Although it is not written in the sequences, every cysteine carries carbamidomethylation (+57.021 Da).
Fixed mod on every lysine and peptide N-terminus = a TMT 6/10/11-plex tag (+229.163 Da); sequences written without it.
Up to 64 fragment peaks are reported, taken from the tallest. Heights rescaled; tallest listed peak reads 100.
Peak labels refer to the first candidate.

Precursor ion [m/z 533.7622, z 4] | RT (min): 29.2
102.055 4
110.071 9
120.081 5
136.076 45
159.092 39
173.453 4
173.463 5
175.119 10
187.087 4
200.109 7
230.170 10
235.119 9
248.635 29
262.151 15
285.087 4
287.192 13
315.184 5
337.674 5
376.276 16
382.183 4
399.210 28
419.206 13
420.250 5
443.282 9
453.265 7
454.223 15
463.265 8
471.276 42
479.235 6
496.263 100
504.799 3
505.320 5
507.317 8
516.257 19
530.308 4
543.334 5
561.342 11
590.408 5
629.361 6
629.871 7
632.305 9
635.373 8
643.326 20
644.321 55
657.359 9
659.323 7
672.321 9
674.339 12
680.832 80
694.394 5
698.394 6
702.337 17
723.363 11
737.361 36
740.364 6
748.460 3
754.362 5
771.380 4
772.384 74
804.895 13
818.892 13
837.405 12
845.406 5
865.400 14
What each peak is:
496.263 → y4
680.832 → y10 2+
772.384 → b5
644.321 → b9 2+
136.076 → Y immonium
471.276 → b3
159.092 → W immonium
737.361 → b10 2+
248.635 → y4 2+
399.210 → y3
516.257 → internal DPFR
702.337 → internal PFRDW
262.151 → y2
454.223 → y10 3+
865.400 → internal PFRDWY
818.892 → b11 2+
419.206 → internal FRD
287.192 → b1
230.170 → tag ion
175.119 → y1
632.305 → y9 2+
110.071 → H immonium
672.321 → y10-NH3 2+
657.359 → b4
443.282 → a3
235.119 → internal PH
200.109 → y3 2+
453.265 → b3-H2O
659.323 → y5
479.235 → y4-NH3
629.361 → a4
845.406 → y6
120.081 → F immonium
382.183 → y3-NH3
Ranked matches:
1. GPSWDPFRDWYPHSR - secure
Mods: only the fixed ones
Theoretical neutral mass: 2131.0227 Da
Cleavages seen: 11 of 14
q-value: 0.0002
From protein: Heat shock protein beta-1 (HSPB1, P04792)
Precursor neutral mass: 2131.020 Da
Order taken from the database: P2-S3, F7-D9

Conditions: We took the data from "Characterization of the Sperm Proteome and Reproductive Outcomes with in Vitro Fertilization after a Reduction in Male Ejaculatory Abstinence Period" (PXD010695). Sample species: Homo sapiens. Conditions of this sample: material: sperm from semen; clinical group: normal. The proteins underwent trypsin digestion. The peptide ions were fragmented by HCD; the mass spectrometer was Orbitrap Fusion.